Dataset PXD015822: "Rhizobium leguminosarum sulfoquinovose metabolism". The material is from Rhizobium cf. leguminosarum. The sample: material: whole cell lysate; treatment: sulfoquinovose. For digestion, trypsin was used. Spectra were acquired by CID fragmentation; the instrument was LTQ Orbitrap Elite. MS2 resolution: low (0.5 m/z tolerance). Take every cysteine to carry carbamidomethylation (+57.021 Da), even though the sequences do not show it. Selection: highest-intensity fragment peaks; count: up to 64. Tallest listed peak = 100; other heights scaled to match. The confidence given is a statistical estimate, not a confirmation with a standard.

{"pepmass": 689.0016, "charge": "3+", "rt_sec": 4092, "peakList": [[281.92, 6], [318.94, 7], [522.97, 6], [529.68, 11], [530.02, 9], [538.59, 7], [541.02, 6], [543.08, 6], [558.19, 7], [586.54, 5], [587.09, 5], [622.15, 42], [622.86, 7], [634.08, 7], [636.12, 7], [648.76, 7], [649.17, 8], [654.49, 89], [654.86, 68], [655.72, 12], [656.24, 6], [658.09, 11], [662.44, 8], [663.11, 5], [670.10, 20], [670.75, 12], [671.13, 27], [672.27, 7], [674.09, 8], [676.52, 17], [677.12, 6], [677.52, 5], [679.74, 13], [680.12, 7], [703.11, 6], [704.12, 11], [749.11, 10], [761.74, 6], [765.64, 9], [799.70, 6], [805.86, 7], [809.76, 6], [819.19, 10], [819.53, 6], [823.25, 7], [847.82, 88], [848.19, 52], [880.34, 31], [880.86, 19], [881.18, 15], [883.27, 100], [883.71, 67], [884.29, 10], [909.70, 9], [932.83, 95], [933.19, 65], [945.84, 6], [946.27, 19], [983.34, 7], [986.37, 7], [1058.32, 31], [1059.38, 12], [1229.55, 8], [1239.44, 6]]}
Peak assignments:
530.02	y9-H2O^2+
543.08	b6
658.09	b7
704.12	y12^2+
819.19	y14^2+
847.82	y15^2+
883.27	y16^2+
909.70	b17^2+
932.83	y17^2+
Leading candidate: VTVAGDDTDDDRVFALKPM
Probability: 99%
Modifications: none; Mass error: -0.2 ppm; Matched intensity: 28%; Bond coverage: 7 of 18; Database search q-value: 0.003; Measured neutral mass: 2063.983 Da; Peptide ends: one end was not made by the enzyme